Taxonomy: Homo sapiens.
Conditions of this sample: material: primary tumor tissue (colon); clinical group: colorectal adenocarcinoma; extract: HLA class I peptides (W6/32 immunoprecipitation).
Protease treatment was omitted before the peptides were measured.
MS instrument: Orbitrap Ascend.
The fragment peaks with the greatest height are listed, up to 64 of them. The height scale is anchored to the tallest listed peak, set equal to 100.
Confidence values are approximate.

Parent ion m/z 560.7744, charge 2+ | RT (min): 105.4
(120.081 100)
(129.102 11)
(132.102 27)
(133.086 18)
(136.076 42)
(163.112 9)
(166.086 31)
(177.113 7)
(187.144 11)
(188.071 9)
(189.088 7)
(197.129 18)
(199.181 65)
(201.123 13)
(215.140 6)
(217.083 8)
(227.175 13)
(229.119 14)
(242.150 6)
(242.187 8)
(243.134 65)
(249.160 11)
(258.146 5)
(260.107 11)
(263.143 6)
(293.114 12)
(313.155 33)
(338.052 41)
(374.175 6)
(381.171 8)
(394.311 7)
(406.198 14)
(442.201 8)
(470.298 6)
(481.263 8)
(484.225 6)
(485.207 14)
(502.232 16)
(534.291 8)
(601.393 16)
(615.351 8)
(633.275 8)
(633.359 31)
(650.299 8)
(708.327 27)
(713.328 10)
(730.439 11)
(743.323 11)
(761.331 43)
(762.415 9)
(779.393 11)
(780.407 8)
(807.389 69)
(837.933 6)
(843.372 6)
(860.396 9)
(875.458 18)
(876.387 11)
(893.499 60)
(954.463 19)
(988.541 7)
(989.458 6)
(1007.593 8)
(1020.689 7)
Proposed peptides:
* QMLEMQVEL 99%
Mods: none
Elemental formula: C47H81N11O16S2
Monoisotopic mass: 1119.5304 Da
Mass error: +3.4 ppm
Share of listed intensity explained: 20%
Cleavages seen: 6 of 8
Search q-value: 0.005
Protein match: A-kinase anchor protein 9 (AKAP9, Q99996)
Organism: Homo sapiens
Observed mass: 1119.534 Da
Residues whose order the peaks leave open: Q1-M2, L3-E4
What each peak is: y2-H2O 243.13; b6 761.33; y1 132.10; b4 502.23; b4-NH3 485.21; b6-H2O 743.32; b2 260.11; b7 860.40; b5 633.28; b7-NH3 843.37; b4-H2O 484.23; b8 989.46